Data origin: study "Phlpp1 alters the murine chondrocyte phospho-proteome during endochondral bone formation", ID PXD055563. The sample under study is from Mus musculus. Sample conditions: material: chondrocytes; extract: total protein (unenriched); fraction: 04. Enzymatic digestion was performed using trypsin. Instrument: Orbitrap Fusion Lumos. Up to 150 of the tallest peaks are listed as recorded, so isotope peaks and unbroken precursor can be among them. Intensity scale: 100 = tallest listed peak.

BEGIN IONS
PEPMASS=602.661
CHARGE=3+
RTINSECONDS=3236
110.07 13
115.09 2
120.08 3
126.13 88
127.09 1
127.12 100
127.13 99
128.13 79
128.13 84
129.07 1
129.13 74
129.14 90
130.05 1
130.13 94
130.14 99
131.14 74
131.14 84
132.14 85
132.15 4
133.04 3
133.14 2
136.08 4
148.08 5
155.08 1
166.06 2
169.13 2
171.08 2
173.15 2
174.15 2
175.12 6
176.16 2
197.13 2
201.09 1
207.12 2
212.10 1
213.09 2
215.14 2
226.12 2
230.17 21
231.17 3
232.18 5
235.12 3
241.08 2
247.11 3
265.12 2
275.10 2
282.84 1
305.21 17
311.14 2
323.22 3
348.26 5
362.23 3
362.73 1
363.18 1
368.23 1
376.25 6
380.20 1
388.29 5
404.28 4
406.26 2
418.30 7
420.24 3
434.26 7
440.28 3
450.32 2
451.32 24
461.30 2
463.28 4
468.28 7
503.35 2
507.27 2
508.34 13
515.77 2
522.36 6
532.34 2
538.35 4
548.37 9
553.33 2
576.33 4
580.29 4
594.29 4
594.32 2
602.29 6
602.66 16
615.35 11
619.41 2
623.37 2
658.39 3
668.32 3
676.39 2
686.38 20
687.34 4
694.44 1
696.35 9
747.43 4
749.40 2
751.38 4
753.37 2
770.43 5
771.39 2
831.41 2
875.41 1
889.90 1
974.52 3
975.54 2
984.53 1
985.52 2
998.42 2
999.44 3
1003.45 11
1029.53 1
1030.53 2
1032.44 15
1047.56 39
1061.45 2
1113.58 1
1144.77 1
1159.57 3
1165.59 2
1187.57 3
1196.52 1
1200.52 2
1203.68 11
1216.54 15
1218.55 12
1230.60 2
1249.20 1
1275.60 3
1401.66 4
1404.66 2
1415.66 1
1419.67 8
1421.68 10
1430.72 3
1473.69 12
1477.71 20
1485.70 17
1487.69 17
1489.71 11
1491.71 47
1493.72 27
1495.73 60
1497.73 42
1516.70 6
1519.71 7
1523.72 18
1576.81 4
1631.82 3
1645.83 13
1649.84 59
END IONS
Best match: [TMTpro]-ASMVQSQEAPK[TMTpro], carrying a sodium ion in place of a proton (+21.982 Da) at an undetermined site
Probability: 0.40
Fragment annotation: 127.12 -> tag reporter | 127.13 -> tag reporter | 130.14 -> tag reporter | 130.13 -> tag reporter | 129.14 -> tag reporter | 126.13 -> tag reporter | 132.14 -> tag reporter | 131.14 -> tag reporter | 128.13 -> tag reporter | 128.13 -> tag reporter | 129.13 -> tag reporter | 131.14 -> tag reporter | 451.32 -> y1 | 305.21 -> tag ion | 602.66 -> parent³⁺ | 548.37 -> y2 | 376.25 -> b1 | 770.43 -> y4 | 348.26 -> a1 | 132.15 -> tag reporter | 463.28 -> b2 | 1187.57 -> b8 | 1159.57 -> a8 | 1430.72 -> y10 | 594.32 -> b3 | 985.52 -> y6 | 619.41 -> y3 | 133.14 -> tag reporter | 1113.58 -> y7